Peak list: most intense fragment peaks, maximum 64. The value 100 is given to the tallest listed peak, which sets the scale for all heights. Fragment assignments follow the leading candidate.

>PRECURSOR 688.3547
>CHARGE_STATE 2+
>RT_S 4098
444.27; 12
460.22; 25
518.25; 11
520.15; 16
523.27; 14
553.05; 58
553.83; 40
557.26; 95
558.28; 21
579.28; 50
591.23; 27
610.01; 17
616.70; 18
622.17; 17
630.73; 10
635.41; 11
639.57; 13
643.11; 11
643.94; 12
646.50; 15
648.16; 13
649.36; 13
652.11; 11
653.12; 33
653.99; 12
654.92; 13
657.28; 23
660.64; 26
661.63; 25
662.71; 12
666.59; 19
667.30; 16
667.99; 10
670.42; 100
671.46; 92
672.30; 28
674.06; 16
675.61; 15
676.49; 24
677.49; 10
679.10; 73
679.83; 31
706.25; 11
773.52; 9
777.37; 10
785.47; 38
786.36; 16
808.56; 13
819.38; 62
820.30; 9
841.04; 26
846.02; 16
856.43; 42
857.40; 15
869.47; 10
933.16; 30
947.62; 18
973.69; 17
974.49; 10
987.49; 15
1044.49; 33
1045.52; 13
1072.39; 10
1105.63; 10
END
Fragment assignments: y4 460.22; y5 +P 557.26; y6 +L 670.42; y7 +D 785.47; y8 +A 856.43; y9 +M 987.49; y10 +G 1044.49; y11^2 +L 579.28; y12^2 +F 653.12; b5 520.15; b6 +A 591.23; b7 +D 706.25; b8 +L 819.38; parent-H2O^2 679.10; y5+i 558.28; y7+i 786.36; b8+i 820.30; y8+i 857.40; y10+i 1045.52
First choice: AFLGMADLPGVER
Chance of being right: 99%
Modifications: none | Molecular formula: C61H98N16O18S | Precursor mass error: -1.3 ppm | Intensity explained: 45% | Bonds covered: 9 of 12 | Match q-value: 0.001 | Precursor neutral mass: 1374.695 Da | Stretches of unproven order: G10-R13

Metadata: The protease used was trypsin. For these spectra the fragmentation method was CID. Fragment m/z values are accurate only to about 0.5.